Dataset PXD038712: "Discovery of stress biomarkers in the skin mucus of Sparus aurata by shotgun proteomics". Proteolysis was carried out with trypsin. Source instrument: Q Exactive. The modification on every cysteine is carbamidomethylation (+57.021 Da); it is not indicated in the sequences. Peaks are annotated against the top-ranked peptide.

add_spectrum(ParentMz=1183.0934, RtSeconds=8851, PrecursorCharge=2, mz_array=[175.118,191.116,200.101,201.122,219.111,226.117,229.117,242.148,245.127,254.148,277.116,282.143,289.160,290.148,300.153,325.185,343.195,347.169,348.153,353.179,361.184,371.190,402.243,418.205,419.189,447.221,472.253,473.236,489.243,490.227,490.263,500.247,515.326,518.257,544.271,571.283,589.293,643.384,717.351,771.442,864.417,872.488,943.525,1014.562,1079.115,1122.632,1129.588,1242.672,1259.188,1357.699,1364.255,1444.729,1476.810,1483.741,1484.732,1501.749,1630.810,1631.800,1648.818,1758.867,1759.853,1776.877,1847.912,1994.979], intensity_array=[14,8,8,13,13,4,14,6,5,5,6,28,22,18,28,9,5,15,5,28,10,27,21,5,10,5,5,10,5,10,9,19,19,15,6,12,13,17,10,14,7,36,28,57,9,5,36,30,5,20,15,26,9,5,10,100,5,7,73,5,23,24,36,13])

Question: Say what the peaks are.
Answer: y(1) (175.118) | y(2) (289.160) | y(3) (402.243) | y(4) (515.326) | y(5) (643.384) | y(6) (771.442) | y(7) (872.488) | y(8) (943.525) | y(9) (1014.562) | y(10) (1129.588) | y(11) (1242.672) | y(12) (1357.699) | y(13) (1444.729) | y(14) (1501.749) | y(15) (1648.818) | y(16) (1776.877) | y(17) (1847.912) | y(18) (1994.979) | b(2) (229.117) | b(3) (300.153) | b(4) (371.190) | b(5) (518.257) | b(6) (589.293) | b(7) (717.351) | b(8) (864.417) | y(14)-H2O (1483.741) | y(14)-NH3 (1484.732) | y(15)-H2O (1630.810) | y(15)-NH3 (1631.800) | y(16)-H2O (1758.867) | y(16)-NH3 (1759.853) | b(3)-H2O (282.143) | b(4)-H2O (353.179) | b(5)-H2O (500.247) | b(6)-H2O (571.283) | a(2) (201.122) | a(4) (343.195) | a(5) (490.263) | internal AF-CO (191.116) | internal AQ (200.101) | internal AF (219.111) | internal QL (242.148) | internal AAF (290.148) | internal FAQ (347.169) | internal AAFA (361.184) | internal AFAQ (418.205)

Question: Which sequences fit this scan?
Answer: EVAAFAQFGSDLDAATQQLLNR
Confidence: almost certain
Close rivals: -

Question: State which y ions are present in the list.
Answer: y1, y2, y3, y4, y5, y6, y7, y8, y9, y10, y11, y12, y13, y14, y15, y16, y17 and y18.

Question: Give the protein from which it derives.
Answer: ATP synthase subunit alpha (ATP5F1A, A0A671TPX6), residues 441 to 462 (other genes whose proteins hold it: 1).

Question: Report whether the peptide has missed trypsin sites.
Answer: Count: 0.